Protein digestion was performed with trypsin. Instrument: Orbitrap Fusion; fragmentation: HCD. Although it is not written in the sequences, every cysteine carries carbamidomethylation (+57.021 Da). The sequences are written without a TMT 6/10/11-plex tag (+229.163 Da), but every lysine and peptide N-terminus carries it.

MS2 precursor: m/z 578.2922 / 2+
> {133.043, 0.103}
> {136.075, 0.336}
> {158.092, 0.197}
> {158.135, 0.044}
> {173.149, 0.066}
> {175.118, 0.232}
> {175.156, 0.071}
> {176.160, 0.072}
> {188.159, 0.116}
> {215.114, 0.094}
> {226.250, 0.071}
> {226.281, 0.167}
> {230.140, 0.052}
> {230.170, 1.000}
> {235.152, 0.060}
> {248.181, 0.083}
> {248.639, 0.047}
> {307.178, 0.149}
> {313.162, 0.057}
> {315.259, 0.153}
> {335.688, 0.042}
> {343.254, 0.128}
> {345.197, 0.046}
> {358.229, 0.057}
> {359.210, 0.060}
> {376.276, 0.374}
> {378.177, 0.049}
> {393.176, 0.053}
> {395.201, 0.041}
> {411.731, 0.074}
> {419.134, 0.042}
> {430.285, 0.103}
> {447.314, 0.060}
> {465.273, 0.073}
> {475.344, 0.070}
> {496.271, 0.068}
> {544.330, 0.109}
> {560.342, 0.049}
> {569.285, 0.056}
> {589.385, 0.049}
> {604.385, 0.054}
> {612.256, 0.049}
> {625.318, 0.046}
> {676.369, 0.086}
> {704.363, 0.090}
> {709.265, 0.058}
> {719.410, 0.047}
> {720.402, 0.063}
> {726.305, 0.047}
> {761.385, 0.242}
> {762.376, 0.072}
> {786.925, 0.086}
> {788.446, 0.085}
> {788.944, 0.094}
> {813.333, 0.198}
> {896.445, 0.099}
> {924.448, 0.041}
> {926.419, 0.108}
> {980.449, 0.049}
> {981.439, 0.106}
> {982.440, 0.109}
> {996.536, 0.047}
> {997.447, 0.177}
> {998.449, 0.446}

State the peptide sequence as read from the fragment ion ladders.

The precursor, m/z 578.2922 with charge state 2+, has neutral mass 1154.570 Da.

From a start of water plus a proton (19.018), the y ions read from the C-terminal end:
y1 175.118: +156.100 = R
y3 395.201: +220.083 = maybe G + Y; order not shown
y5 612.256: +217.055 = maybe C(+57.02) + G; order not shown
y6 726.305: +114.049 = N
y7 813.333: +87.028 = S
Mass difference, last y ion to MH+: 342.24 = L/I with the terminal +229.16

b series from the N-terminal end, starting value H+ (1.007):
b1 343.254: +342.247 = L/I with the terminal +229.16
b2 430.285: +87.031 = S
b3 544.330: +114.045 = N
b4 704.363: +160.033 = C(+57.02)
b5 761.385: +57.022 = G
b6 924.448: +163.063 = Y
Going from the last b ion to the whole peptide (MH+ minus water): 213.12 = maybe G + R, or N + V; order not shown

Given the precursor mass, the b ion at 924.448 and the y ion at 175.118 break bonds that are 57.02 apart: G

The match is the peptide LSNCGYGR. Its calculated mass is 1154.571 Da. These steps cannot tell L from I.

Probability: 0.99
Peak assignments: 133.043 is imm C(cam); 136.075 is imm Y; 158.092 is y1-17; 175.118 is y1; 215.114 is y2-17; 230.170 is intact tag; 315.259 is a1; 343.254 is b1; 378.177 is y3-17; 395.201 is y3; 419.134 is internal SNCG; 430.285 is b2; 544.330 is b3; 569.285 is parent-18^2+; 612.256 is y5; 676.369 is a4; 704.363 is b4; 709.265 is y6-17; 726.305 is y6; 761.385 is b5; 813.333 is y7; 896.445 is a6; 924.448 is b6